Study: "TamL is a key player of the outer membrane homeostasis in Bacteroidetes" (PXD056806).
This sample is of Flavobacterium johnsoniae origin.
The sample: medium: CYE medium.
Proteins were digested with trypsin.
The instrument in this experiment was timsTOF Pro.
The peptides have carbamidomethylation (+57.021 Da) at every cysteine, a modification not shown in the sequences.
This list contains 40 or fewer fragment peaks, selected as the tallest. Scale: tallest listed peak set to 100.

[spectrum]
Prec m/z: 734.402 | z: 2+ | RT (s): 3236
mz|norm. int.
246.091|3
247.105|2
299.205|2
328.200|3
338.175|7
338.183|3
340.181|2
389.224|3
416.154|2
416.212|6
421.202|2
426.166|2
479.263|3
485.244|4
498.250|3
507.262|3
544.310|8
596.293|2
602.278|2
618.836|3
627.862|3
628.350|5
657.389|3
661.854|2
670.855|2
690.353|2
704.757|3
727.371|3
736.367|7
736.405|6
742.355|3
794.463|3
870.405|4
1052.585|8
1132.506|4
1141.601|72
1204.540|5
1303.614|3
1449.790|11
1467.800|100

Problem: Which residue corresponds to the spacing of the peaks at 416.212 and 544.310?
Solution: The residue matching the gap of 128.098 is lysine (K), residue mass 128.095.

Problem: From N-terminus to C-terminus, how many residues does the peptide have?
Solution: 13 residues.

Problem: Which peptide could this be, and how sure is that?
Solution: {"VNIPSYHLKPGDK": 0.99}

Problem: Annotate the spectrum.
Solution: 299.205 [a3], 416.212 [y4], 479.263 [y8++], 544.310 [y5], 618.836 [y11-H2O++], 657.389 [y6], 794.463 [y7], 1052.585 [b9], 1141.601 [y10], 1467.800 [precursor]

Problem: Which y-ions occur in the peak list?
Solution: y4, y5, y6, y7, y8 and y10.